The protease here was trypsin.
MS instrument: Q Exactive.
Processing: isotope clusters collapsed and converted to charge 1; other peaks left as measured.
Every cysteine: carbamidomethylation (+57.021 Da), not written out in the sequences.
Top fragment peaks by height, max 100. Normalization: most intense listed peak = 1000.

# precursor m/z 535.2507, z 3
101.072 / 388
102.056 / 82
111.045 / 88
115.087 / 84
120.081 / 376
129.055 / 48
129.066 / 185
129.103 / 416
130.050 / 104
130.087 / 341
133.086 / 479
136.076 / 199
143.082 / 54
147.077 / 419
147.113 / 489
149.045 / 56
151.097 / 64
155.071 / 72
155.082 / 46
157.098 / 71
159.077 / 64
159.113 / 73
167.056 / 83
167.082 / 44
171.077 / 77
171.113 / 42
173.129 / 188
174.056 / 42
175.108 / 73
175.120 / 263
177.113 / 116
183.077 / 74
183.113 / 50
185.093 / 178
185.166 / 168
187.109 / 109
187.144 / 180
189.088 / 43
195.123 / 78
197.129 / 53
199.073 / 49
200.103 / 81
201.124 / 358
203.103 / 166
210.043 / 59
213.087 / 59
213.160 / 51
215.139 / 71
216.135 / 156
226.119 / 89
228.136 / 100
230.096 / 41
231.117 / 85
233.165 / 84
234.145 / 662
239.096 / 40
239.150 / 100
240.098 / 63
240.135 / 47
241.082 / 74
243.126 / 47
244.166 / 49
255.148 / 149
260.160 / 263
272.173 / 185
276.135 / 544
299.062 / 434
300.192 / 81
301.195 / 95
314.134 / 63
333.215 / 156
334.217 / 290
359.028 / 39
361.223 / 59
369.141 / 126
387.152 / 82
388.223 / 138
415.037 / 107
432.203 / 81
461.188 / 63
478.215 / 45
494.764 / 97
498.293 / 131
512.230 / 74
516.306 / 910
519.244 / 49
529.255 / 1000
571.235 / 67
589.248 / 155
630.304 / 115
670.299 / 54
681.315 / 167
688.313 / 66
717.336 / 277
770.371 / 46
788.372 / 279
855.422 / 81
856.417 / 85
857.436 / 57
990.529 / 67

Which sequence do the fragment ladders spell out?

Charge 3+ and m/z 535.2507 put the neutral mass of the precursor at 1602.730 Da.

y series, reading in from the C-terminus, initial value water plus a proton (19.018):
y1 175.120: +156.102 = R
y2 272.173: +97.053 = P
y3 432.203: +160.030 = C(+57.02)
y4 529.255: +97.052 = P
y5 630.304: +101.049 = T
y6 717.336: +87.032 = S
y7 788.372: +71.036 = A
Remaining mass between the last y ion and MH+: 815.37 = a gap, left open

b-ion ladder, read starting at the N-terminus, from a single proton (1.007):
b2 203.103: +202.096 = a gap, perhaps A + M, or T + T
b4 461.188: +258.085 = tentatively E + E
b5 589.248: +128.060 = Q
b6 688.313: +99.065 = V

Across the two ladders, b 688.313 to the complement of y 788.372: 128.06 = Q

These singly charged ions give only part of the sequence: (202.096 Da)(258.085 Da)QVQASTPCPR.

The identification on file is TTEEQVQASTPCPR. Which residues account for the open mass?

TT accounts for the 202.096 gap (calc. 202.095).
EE accounts for the 258.085 gap (calc. 258.085).
The peptide's calculated mass is 1602.731 Da.

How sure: very high, 99%
Ions assigned: 175.120 (y1); 272.173 (y2); 432.203 (y3); 529.255 (y4); 630.304 (y5); 717.336 (y6); 788.372 (y7); 203.103 (b2); 461.188 (b4); 589.248 (b5); 688.313 (b6); 255.148 (y2-17); 512.230 (y4-17); 185.093 (b2-18); 314.134 (b3-18); 571.235 (b5-18); 670.299 (b6-18); 175.108 (a2); 369.141 (int(EEQ-18)); 387.152 (int(EEQ)); 101.072 (imm. Q); 102.056 (imm. E)